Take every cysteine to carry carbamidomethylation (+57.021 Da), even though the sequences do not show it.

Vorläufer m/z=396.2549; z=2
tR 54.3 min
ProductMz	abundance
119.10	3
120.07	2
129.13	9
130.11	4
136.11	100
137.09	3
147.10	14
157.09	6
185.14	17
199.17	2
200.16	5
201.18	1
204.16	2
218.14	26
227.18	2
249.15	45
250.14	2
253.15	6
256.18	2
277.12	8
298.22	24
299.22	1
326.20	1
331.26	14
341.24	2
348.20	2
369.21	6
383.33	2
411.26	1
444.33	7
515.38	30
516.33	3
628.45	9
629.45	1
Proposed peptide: YLALIAK
Conf.: 0.99
PTMs: none
Chemical formula: C39H66N8O9
Calculated mass: 790.4953 Da
Precursor error: -0.0 ppm
Explained intensity: 47%
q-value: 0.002
Measured neutral mass: 790.495 Da
Fragment annotation: 129.13 y1-H2O+ | 147.10 y1+ | 200.16 y2-H2O+ | 218.14 y2+ | 249.15 a2+ | 277.12 b2+ | 331.26 y3+ | 348.20 b3+ | 444.33 y4+ | 515.38 y5+ | 516.33 y5+ M+1 | 628.45 y6+ | 629.45 y6+ M+1

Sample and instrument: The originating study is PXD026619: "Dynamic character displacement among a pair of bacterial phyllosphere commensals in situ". Organisms in this study: Rhizobium sp. Leaf68 and Sphingomonas sp. Leaf257. Enzymatic digestion was performed using trypsin. Setup: Orbitrap Fusion, HCD. Fragment tolerance: 0.5 m/z.